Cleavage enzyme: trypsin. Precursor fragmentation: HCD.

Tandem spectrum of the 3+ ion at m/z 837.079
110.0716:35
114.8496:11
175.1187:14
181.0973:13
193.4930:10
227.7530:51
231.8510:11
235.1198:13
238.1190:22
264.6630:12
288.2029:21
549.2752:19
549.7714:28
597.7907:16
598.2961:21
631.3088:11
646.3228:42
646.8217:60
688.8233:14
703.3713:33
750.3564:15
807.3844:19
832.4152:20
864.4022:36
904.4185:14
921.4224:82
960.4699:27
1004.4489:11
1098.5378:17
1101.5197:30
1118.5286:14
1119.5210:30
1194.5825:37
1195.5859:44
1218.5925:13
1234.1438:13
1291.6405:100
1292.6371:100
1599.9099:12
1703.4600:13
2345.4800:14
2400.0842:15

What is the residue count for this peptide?
23 residues.

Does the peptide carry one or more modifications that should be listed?
Yes (a TMTpro tag on the N-terminus).

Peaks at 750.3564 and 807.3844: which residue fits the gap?
Gap: 57.0280 | Match: glycine (G) | Residue mass: 57.0215

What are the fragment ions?
| m/z | ion |
|---|---|
| 175.1187 | y1 |
| 288.2029 | y2 |
| 703.3713 | y7 |
| 832.4152 | y8 |
| 960.4699 | y9 |
| 1194.5825 | y11 |
| 597.7907 | y11++ |
| 1291.6405 | y12 |
| 646.3228 | y12++ |
| 750.3564 | b5 |
| 807.3844 | b6 |
| 864.4022 | b7 |
| 921.4224 | b8 |
| 1119.5210 | b10 |
| 1218.5925 | b11 |
| 1101.5197 | b10-H2O |
| 235.1198 | internal PH |
| 110.0716 | Imm-H |
| 598.2961 | y11++ isotope |
| 646.8217 | y12++ isotope |
| 1195.5859 | y11 isotope |
| 1292.6371 | y12 isotope |

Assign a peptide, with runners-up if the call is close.
(+304.21)-DESGGGGGPTVPPHQEAASGELR
Chance of being right: 99%

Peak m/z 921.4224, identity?
The signal at m/z 921.4224 is annotated b8: the first 8 residues (DESGGGGG), charge 1+.

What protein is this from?
7SK snRNA methylphosphate capping enzyme (MEPCE, Q7L2J0), residues 22 to 44.

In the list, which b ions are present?
b5, b6, b7, b8, b10 and b11.